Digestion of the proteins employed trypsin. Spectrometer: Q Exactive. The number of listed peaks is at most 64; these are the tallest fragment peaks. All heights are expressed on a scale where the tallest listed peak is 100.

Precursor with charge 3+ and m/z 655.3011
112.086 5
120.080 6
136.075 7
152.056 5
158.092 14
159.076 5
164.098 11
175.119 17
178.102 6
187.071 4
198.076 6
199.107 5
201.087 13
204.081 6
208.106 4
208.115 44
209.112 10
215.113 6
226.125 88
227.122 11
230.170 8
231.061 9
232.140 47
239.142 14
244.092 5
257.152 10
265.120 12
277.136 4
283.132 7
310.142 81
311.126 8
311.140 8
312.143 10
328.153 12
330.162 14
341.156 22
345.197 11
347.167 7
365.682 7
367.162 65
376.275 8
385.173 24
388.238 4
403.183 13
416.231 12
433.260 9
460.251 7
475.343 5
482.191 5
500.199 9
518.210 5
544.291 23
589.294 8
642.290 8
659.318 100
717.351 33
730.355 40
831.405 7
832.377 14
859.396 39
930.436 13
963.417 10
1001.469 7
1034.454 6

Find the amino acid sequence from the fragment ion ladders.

The precursor has m/z 655.3011 and charge 3+, which gives a neutral mass of 1962.881 Da.

Reading from the C-terminal end, the y series starts at water plus a proton (19.018):
y1 175.119: +156.101 = R
y2 232.140: +57.021 = G
y3 347.167: +115.027 = D
y4 460.251: +113.084 = L/I
y5 589.294: +129.043 = E
y ion 717.351: +128.057 = a gap, perhaps Q, or A + G
y ion 832.377: +115.026 = D
y ion 963.417: +131.040 = M
y ion 1034.454: +71.037 = A
MH+ minus the last y ion: 929.43 = residues left unassigned

b series read N-terminus first; origin at a proton (1.007):
b1 345.197: +344.190 = D with the terminal +229.16
b2 416.231: +71.034 = A
b3 544.291: +128.060 = Q
b4 659.318: +115.027 = D
b5 730.355: +71.037 = A
b6 859.396: +129.041 = E
b7 930.436: +71.040 = A
b8 1001.469: +71.033 = A

So far the sequence reads [+229.1629]-DAQDAEAAMD[gap 128.057]ELDGR, with masses in place of the unread parts. Mass does not tell L from I, so L stands for either.

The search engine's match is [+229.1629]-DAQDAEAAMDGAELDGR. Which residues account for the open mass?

128.057: GA, 128.059 by calculation
The whole peptide comes to 1962.879 Da, against 1962.881 measured.

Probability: 99%
Fragment matches:
- 659.318: b4
- 232.140: y2
- 730.355: b5
- 859.396: b6
- 717.351: y7
- 544.291: b3
- 175.119: y1
- 832.377: y8
- 158.092: y1-NH3
- 930.436: b7
- 201.087: int AE
- 416.231: b2
- 345.197: b1
- 963.417: y9
- 589.294: y5
- 642.290: b4-NH3
- 230.170: cleaved tag
- 831.405: a6
- 460.251: y4
- 1001.469: b8
- 347.167: y3
- 1034.454: y10
- 215.113: y2-NH3
- 159.076: int DA-CO
- 112.086: imm(R-NH3)
- 244.092: int QD
- 388.238: a2
- 187.071: int DA